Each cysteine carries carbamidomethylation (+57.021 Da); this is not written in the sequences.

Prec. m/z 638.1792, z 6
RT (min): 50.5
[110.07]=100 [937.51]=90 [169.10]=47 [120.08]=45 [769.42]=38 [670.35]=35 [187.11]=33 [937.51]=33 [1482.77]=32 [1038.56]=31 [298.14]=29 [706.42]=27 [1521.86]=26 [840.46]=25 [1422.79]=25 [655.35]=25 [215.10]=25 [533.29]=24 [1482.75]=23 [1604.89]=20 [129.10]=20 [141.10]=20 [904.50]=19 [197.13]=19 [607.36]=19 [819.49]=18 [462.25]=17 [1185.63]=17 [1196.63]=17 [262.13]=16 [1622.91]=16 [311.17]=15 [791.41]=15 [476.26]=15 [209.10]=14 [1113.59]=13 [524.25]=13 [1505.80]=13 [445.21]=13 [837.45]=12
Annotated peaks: y4 at 462.25, y5 +A at 533.29, y6 +H at 670.35, y7 +V at 769.42, y8 +A at 840.46, y9 +P at 937.51, y10 +T at 1038.56, y11 +F at 1185.63, y14 +PAE at 1482.75, b2 +VD at 215.10, y1-H2O at 129.10, b13-H2O at 1505.80, a2 at 187.11, PA-CO internal at 141.10, PA internal at 169.10, AH internal at 209.10, PAE internal at 298.14, PVN internal at 311.17, PAEF internal at 445.21, PAVHA internal at 476.26, Imm-H at 110.07, Imm-F at 120.08
First choice: VDPVNFKLLSHCLLVTLAAHLPAEFTPAVHASLDK 90%
Calculated mass: 3823.0495 Da | Error: -4.7 ppm | Matched intensity: 65% | From protein: Hemoglobin subunit alpha (HBA1, P69905) | Residues: 94-128 | Measured neutral mass: 3823.032 Da | Stretches of unproven order: V1-D2, P3-L21, P22-E24, S32-K35

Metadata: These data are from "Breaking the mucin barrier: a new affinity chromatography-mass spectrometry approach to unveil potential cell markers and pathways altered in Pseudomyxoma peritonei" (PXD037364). Organisms in this study: Homo sapiens and Trypanosoma cruzi cruzi. Proteins were cut into peptides with trypsin. MS used: TripleTOF 6600.